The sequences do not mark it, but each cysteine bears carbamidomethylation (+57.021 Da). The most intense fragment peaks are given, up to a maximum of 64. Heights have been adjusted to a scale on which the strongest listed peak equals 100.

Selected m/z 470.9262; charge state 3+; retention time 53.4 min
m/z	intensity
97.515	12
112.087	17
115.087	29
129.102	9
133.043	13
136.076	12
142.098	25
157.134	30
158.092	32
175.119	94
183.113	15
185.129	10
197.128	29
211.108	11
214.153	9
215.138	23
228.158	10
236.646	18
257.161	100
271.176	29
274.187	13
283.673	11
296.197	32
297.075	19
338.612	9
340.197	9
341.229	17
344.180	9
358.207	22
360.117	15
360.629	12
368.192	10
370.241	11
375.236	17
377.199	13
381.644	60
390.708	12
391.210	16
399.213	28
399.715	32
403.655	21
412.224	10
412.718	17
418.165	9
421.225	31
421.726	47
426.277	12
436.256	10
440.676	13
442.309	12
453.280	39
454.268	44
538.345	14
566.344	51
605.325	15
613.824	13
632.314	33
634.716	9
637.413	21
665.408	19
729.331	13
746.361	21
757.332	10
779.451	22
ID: ALRPQVNCPTVR - almost certain
Modifications: only the fixed ones
Theoretical neutral mass: 1409.7562 Da
Precursor mass error: +0.4 ppm
Intensity explained: 43%
Cleavages seen: 9 of 11
Neutral mass: 1409.757 Da
Stretches of unproven order: A1-L2, P4-Q5
What each peak is:
  175.119 y1
  274.187 y2
  375.236 y3
  236.646 y4^2
  632.314 y5
  746.361 y6
  613.824 y10^2
  185.129 b2
  341.229 b3
  566.344 b5
  283.673 b5^2
  665.408 b6
  779.451 b7
  158.092 y1-NH3
  257.161 y2-NH3
  358.207 y3-NH3
  729.331 y6-NH3
  157.134 a2
  538.345 a5
  637.413 a6
  112.087 Imm-R-NH3
  133.043 Imm-C(cam)

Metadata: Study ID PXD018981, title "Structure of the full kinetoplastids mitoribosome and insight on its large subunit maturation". Organisms in this study: Leishmania tarentolae and Trypanosoma cruzi cruzi. Proteins were subjected to digestion with trypsin. The instrument used was Q Exactive.